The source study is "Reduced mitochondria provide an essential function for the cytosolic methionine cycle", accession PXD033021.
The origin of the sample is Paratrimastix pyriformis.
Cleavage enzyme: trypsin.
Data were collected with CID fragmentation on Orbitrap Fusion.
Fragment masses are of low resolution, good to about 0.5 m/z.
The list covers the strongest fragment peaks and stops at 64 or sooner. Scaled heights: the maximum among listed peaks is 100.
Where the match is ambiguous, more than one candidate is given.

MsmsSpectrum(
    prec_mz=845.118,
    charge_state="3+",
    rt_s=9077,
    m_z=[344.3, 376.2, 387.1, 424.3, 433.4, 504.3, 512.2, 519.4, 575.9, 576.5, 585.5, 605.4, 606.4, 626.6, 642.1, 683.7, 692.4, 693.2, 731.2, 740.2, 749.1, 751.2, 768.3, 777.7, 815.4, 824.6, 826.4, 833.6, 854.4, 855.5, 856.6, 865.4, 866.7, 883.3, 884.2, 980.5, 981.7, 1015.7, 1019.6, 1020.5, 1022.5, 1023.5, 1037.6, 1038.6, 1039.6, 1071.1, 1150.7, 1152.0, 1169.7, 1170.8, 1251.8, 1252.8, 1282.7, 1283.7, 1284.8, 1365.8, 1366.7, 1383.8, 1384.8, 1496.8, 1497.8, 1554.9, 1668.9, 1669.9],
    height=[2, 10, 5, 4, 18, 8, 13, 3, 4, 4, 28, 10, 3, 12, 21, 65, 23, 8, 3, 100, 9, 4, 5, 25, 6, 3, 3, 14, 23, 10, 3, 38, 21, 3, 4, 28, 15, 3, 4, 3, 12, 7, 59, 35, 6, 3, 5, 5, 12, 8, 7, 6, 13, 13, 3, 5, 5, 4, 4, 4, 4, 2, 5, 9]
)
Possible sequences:
1. [TMT6plex]-FGSFGEPAFITIGDPYTQK[TMT6plex] (99%)
Mods: a TMT 6/10/11-plex tag on the N-terminus and a TMT 6/10/11-plex tag on K19; Formula: C114[13C]8H179N23[15N]2O33; Calculated monoisotopic mass: 2532.3306 Da; Intensity explained: 71%; Backbone bonds with an ion: 12 of 18; Protein's organism: Paratrimastix pyriformis; Observed mass: 2532.332 Da
Matched peaks:
mz,ion
376.2,y1
433.4,y5^2
504.3,y2
519.4,y7^2
575.9,y8^2
585.5,b9^2
605.4,y3
606.4,y3 M+1
626.6,y9^2
642.1,b10^2
692.4,b11^2
740.2,b12-H2O^2
749.1,b12^2
777.7,b13^2
854.4,b6
855.5,b6 M+1
865.4,y5
883.3,b15^2
980.5,y6
1019.6,y7-H2O
1022.5,b8
1023.5,b8 M+1
1037.6,y7
1038.6,y7 M+1
1150.7,y8
1169.7,b9
1170.8,b9 M+1
1251.8,y9
1252.8,y9 M+1
1282.7,b10
1365.8,b11-H2O
1366.7,b11-H2O M+1
1496.8,b12
1497.8,b12 M+1
1668.9,b14